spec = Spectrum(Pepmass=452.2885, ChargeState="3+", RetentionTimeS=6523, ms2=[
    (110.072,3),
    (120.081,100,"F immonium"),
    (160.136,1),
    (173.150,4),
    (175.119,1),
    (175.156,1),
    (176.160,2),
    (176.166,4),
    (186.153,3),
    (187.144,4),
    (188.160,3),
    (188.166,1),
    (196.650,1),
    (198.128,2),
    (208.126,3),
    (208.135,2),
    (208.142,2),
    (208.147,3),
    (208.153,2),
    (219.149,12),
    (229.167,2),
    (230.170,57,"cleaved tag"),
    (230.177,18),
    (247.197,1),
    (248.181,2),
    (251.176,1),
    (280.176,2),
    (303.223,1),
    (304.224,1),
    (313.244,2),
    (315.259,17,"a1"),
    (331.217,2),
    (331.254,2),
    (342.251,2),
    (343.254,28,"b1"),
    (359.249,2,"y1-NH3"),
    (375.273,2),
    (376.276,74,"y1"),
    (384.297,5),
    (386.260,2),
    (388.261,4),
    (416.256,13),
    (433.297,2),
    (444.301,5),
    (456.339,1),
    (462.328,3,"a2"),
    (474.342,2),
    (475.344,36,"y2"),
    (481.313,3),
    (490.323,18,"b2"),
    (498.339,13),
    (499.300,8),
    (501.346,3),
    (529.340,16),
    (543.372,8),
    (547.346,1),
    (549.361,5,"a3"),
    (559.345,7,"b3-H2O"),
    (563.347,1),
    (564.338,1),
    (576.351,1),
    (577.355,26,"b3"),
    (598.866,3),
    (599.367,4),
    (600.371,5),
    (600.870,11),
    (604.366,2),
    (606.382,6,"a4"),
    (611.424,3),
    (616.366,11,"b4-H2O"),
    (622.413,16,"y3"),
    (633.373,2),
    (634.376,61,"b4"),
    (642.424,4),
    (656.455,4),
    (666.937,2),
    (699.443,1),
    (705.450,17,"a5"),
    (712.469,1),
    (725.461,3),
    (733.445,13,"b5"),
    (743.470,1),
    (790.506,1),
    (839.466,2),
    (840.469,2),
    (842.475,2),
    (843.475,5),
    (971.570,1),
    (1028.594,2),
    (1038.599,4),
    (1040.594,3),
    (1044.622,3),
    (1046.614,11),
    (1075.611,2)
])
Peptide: (tmt)-IFSGVFVK(tmt) - 99%
Species: Homo sapiens; Order not shown by the fragments: none

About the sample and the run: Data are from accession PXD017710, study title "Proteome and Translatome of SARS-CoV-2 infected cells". The material is from Homo sapiens. The sample: run type: fraction series; material: cells; fraction: 8. Peptides were produced with trypsin as the protease. Instrument used: Q Exactive HF. Fragmentation used: HCD.